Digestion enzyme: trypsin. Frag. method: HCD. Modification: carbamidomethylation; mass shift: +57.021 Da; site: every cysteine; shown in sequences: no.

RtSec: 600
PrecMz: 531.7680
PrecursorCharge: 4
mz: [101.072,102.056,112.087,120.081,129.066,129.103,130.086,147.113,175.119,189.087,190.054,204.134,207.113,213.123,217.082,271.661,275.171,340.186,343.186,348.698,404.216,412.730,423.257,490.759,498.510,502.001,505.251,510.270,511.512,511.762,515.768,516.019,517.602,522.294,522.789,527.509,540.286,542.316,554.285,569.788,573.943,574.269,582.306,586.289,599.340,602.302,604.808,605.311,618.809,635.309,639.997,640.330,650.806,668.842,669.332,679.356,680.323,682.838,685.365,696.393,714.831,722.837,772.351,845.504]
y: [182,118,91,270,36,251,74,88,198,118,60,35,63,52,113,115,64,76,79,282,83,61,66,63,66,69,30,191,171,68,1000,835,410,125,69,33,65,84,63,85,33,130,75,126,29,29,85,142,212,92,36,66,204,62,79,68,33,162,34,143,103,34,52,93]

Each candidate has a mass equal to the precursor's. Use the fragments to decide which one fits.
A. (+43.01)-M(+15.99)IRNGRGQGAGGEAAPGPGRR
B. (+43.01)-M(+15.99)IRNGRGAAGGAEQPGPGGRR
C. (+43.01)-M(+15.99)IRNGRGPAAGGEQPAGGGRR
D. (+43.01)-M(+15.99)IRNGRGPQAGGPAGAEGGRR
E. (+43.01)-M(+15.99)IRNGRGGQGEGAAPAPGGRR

B: (+43.01)-M(+15.99)IRNGRGAAGGAEQPGPGGRR. Matched b and y ions per candidate: 7 for A, 16 for B, 5 for C, 5 for D and 7 for E.

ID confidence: 0.99
Identified fragments: 101.07: Imm-Q, 102.06: Imm-E, 112.09: Imm-R-17, 130.09: y3(3+), 175.12: y1, 271.66: y5(2+), 340.19: y7-17(2+), 348.70: y7(2+), 404.22: y8-17(2+), 412.73: y8(2+), 515.77: precursor-64(4+), 516.02: precursor-64(4+) isotope, 517.60: y17(3+), 527.51: precursor-17(4+), 542.32: y5, 569.79: y12(2+), 574.27: b4, 582.31: y6-17, 586.29: b12(2+), 599.34: y6, 605.31: y13(2+), 650.81: b13(2+), 669.33: y15(2+), 679.36: y7-17, 696.39: y7, 714.83: b14(2+)